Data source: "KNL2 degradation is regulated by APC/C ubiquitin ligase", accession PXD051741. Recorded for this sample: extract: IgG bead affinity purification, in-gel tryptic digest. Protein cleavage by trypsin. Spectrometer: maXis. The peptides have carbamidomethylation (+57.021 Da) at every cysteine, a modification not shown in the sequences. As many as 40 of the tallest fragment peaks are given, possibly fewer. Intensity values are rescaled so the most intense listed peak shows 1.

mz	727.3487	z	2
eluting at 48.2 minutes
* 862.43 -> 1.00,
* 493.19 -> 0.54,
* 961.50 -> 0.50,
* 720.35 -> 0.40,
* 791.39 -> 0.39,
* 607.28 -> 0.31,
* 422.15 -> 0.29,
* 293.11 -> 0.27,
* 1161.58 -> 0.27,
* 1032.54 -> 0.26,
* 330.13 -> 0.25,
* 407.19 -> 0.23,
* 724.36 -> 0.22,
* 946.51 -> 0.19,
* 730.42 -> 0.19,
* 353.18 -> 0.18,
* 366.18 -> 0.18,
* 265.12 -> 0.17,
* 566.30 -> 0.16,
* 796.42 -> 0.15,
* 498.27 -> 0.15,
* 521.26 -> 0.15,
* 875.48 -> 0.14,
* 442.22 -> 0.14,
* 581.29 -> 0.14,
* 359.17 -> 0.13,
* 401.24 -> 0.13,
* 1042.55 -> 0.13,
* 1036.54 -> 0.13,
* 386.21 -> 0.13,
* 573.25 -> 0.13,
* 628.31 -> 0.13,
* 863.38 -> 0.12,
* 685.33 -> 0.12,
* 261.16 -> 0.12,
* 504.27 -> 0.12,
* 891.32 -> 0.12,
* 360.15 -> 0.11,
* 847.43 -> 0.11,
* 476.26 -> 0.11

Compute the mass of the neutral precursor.
1452.683 Da, i.e. (m/z − 1.00728) × 2.

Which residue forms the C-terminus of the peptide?
Residue: lysine (K).

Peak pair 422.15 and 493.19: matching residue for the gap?
The two peaks differ by 71.04; this matches alanine (A), residue mass 71.04.

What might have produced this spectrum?
YEEAVAALAEMEK
Reliability: 99%

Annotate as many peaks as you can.
862.43 y8; 493.19 b4; 961.50 y9; 720.35 y6; 791.39 y7; 607.28 y5; 422.15 b3; 293.11 b2; 1161.58 y11; 1032.54 y10; 407.19 y3; 265.12 a2; 581.29 y11^2+; 847.43 b8

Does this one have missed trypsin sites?
Count: 0.

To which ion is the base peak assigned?
Identity of m/z 862.43: y8 - the last 8 residues (AALAEMEK), charge 1+.

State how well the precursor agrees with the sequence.
+1.5 ppm, based on a calculated m/z of 727.3476.